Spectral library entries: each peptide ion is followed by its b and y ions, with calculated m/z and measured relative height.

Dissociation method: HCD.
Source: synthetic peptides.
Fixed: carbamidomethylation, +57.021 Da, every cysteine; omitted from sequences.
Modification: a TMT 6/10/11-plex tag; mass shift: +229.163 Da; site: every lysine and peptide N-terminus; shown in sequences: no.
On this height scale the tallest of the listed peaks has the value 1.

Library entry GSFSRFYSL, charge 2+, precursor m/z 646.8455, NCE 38
peak_mz = 132.102 | int = 0.19 | id = y1,
peak_mz = 219.134 | int = 0.62 | id = y2,
peak_mz = 287.192 | int = 0.19 | id = b1,
peak_mz = 374.224 | int = 0.24 | id = b2,
peak_mz = 382.197 | int = 0.05 | id = y3,
peak_mz = 382.716 | int = 1.00 | id = b5++,
peak_mz = 456.250 | int = 0.19 | id = b6++,
peak_mz = 521.292 | int = 0.57 | id = b3,
peak_mz = 537.782 | int = 0.24 | id = b7++,
peak_mz = 581.298 | int = 0.38 | id = b8++,
peak_mz = 608.324 | int = 0.33 | id = b4,
peak_mz = 685.367 | int = 0.05 | id = y5,
peak_mz = 772.399 | int = 0.05 | id = y6,
peak_mz = 919.467 | int = 0.10 | id = y7,
peak_mz = 1006.499 | int = 0.10 | id = y8

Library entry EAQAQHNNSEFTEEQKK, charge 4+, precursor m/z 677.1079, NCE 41
peak_mz = 359.213 | int = 0.22 | id = b1,
peak_mz = 376.276 | int = 0.27 | id = y1,
peak_mz = 430.250 | int = 0.29 | id = b2,
peak_mz = 431.300 | int = 0.11 | id = y3++,
peak_mz = 447.735 | int = 0.18 | id = b6++,
peak_mz = 495.821 | int = 0.13 | id = y4++,
peak_mz = 504.757 | int = 0.21 | id = b7++,
peak_mz = 558.308 | int = 0.90 | id = b3,
peak_mz = 560.342 | int = 0.11 | id = y5++,
peak_mz = 561.778 | int = 0.05 | id = b8++,
peak_mz = 605.294 | int = 0.07 | id = b9++,
peak_mz = 610.866 | int = 0.25 | id = y6++,
peak_mz = 629.346 | int = 0.84 | id = b4,
peak_mz = 669.815 | int = 0.04 | id = b10++,
peak_mz = 684.400 | int = 0.32 | id = y7++,
peak_mz = 733.534 | int = 0.06 | id = y2,
peak_mz = 748.922 | int = 0.16 | id = y8++,
peak_mz = 757.404 | int = 1.00 | id = b5,
peak_mz = 759.394 | int = 0.06 | id = y15+++,
peak_mz = 792.438 | int = 0.22 | id = y9++,
peak_mz = 849.459 | int = 0.14 | id = y10++,
peak_mz = 861.592 | int = 0.03 | id = y3,
peak_mz = 894.463 | int = 0.07 | id = b6,
peak_mz = 906.481 | int = 0.14 | id = y11++,
peak_mz = 990.635 | int = 0.05 | id = y4,
peak_mz = 1119.677 | int = 0.04 | id = y5,
peak_mz = 1220.725 | int = 0.07 | id = y6,
peak_mz = 1367.793 | int = 0.04 | id = y7

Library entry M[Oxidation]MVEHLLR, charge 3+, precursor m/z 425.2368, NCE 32
peak_mz = 175.119 | int = 0.44 | id = y1,
peak_mz = 269.677 | int = 0.67 | id = y4++,
peak_mz = 288.203 | int = 0.44 | id = y2,
peak_mz = 334.198 | int = 0.06 | id = y5++,
peak_mz = 377.206 | int = 0.02 | id = b1,
peak_mz = 383.732 | int = 0.02 | id = y6++,
peak_mz = 401.287 | int = 0.97 | id = y3,
peak_mz = 437.212 | int = 0.15 | id = b5++,
peak_mz = 493.754 | int = 0.02 | id = b6++,
peak_mz = 508.246 | int = 0.51 | id = b2,
peak_mz = 538.346 | int = 1.00 | id = y4,
peak_mz = 607.315 | int = 0.25 | id = b3,
peak_mz = 667.389 | int = 0.32 | id = y5,
peak_mz = 736.357 | int = 0.23 | id = b4,
peak_mz = 766.457 | int = 0.07 | id = y6,
peak_mz = 873.416 | int = 0.02 | id = b5

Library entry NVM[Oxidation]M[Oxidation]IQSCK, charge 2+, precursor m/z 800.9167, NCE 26
peak_mz = 344.213 | int = 0.95 | id = b1,
peak_mz = 376.276 | int = 0.61 | id = y1,
peak_mz = 443.282 | int = 1.00 | id = b2,
peak_mz = 536.306 | int = 0.47 | id = y2,
peak_mz = 590.317 | int = 0.23 | id = b3,
peak_mz = 623.338 | int = 0.86 | id = y3,
peak_mz = 751.397 | int = 0.98 | id = y4,
peak_mz = 850.436 | int = 0.23 | id = b5,
peak_mz = 864.481 | int = 0.54 | id = y5,
peak_mz = 978.495 | int = 0.25 | id = b6,
peak_mz = 1011.516 | int = 0.25 | id = y6,
peak_mz = 1158.552 | int = 0.43 | id = y7,
peak_mz = 1225.558 | int = 0.23 | id = b8,
peak_mz = 1257.620 | int = 0.30 | id = y8

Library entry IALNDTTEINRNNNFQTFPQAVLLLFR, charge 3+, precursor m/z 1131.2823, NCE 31
peak_mz = 175.119 | int = 0.54 | id = y1,
peak_mz = 322.187 | int = 0.11 | id = y2,
peak_mz = 343.254 | int = 0.88 | id = b1,
peak_mz = 414.291 | int = 0.54 | id = b2,
peak_mz = 435.271 | int = 0.08 | id = y3,
peak_mz = 527.375 | int = 0.33 | id = b3,
peak_mz = 528.832 | int = 0.07 | id = y9++,
peak_mz = 641.418 | int = 0.21 | id = b4,
peak_mz = 661.440 | int = 0.12 | id = y5,
peak_mz = 735.909 | int = 0.11 | id = b11++,
peak_mz = 756.445 | int = 0.89 | id = b5,
peak_mz = 792.931 | int = 0.07 | id = b12++,
peak_mz = 849.952 | int = 0.07 | id = b13++,
peak_mz = 857.493 | int = 0.14 | id = b6,
peak_mz = 906.974 | int = 0.17 | id = b14++,
peak_mz = 958.541 | int = 0.09 | id = b7,
peak_mz = 980.508 | int = 0.22 | id = b15++,
peak_mz = 1044.537 | int = 0.39 | id = b16++,
peak_mz = 1056.656 | int = 0.67 | id = y9,
peak_mz = 1087.583 | int = 0.32 | id = b8,
peak_mz = 1095.061 | int = 0.28 | id = b17++,
peak_mz = 1096.590 | int = 0.18 | id = y18++,
peak_mz = 1153.132 | int = 0.38 | id = y19++,
peak_mz = 1168.595 | int = 0.79 | id = b18++,
peak_mz = 1200.667 | int = 0.17 | id = b9,
peak_mz = 1217.653 | int = 0.08 | id = y20++,
peak_mz = 1268.177 | int = 0.11 | id = y21++,
peak_mz = 1304.772 | int = 0.24 | id = y11,
peak_mz = 1314.710 | int = 0.09 | id = b10,
peak_mz = 1316.669 | int = 0.16 | id = b21++,
peak_mz = 1318.701 | int = 1.00 | id = y22++,
peak_mz = 1366.204 | int = 0.16 | id = b22++,
peak_mz = 1376.214 | int = 0.17 | id = y23++,
peak_mz = 1422.746 | int = 0.12 | id = b23++,
peak_mz = 1432.831 | int = 0.16 | id = y12,
peak_mz = 1433.236 | int = 0.26 | id = y24++,
peak_mz = 1489.778 | int = 0.34 | id = y25++,
peak_mz = 1525.296 | int = 0.72 | id = y26++,
peak_mz = 1535.830 | int = 0.09 | id = b25++,
peak_mz = 1579.900 | int = 0.12 | id = y13,
peak_mz = 1609.364 | int = 0.11 | id = b26++

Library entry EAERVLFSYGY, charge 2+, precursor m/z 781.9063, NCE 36
peak_mz = 182.081 | int = 0.55 | id = y1,
peak_mz = 239.103 | int = 0.71 | id = y2,
peak_mz = 359.213 | int = 0.60 | id = b1,
peak_mz = 402.166 | int = 0.24 | id = y3,
peak_mz = 407.735 | int = 0.17 | id = b5++,
peak_mz = 430.250 | int = 0.29 | id = b2,
peak_mz = 464.277 | int = 0.40 | id = b6++,
peak_mz = 489.198 | int = 0.07 | id = y4,
peak_mz = 537.811 | int = 0.48 | id = b7++,
peak_mz = 559.292 | int = 0.57 | id = b3,
peak_mz = 581.327 | int = 1.00 | id = b8++,
peak_mz = 636.266 | int = 0.07 | id = y5,
peak_mz = 662.859 | int = 0.69 | id = b9++,
peak_mz = 691.369 | int = 0.93 | id = b10++,
peak_mz = 715.394 | int = 0.24 | id = b4,
peak_mz = 814.462 | int = 0.10 | id = b5,
peak_mz = 927.546 | int = 0.24 | id = b6,
peak_mz = 1004.520 | int = 0.52 | id = y8,
peak_mz = 1074.615 | int = 0.29 | id = b7,
peak_mz = 1161.646 | int = 0.33 | id = b8,
peak_mz = 1204.600 | int = 0.93 | id = y10,
peak_mz = 1324.710 | int = 0.12 | id = b9,
peak_mz = 1381.731 | int = 0.12 | id = b10

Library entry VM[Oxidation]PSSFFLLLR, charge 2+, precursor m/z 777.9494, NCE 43
peak_mz = 175.119 | int = 1.00 | id = y1,
peak_mz = 288.203 | int = 0.12 | id = y2,
peak_mz = 329.239 | int = 0.94 | id = b1,
peak_mz = 401.287 | int = 0.10 | id = y3,
peak_mz = 476.274 | int = 0.16 | id = b2,
peak_mz = 514.371 | int = 0.08 | id = y4,
peak_mz = 660.359 | int = 0.03 | id = b4,
peak_mz = 661.440 | int = 0.05 | id = y5,
peak_mz = 747.391 | int = 0.09 | id = b5,
peak_mz = 808.508 | int = 0.12 | id = y6,
peak_mz = 894.459 | int = 0.14 | id = b6,
peak_mz = 895.540 | int = 0.14 | id = y7,
peak_mz = 982.572 | int = 0.06 | id = y8,
peak_mz = 1041.528 | int = 0.10 | id = b7,
peak_mz = 1079.625 | int = 0.42 | id = y9,
peak_mz = 1154.612 | int = 0.02 | id = b8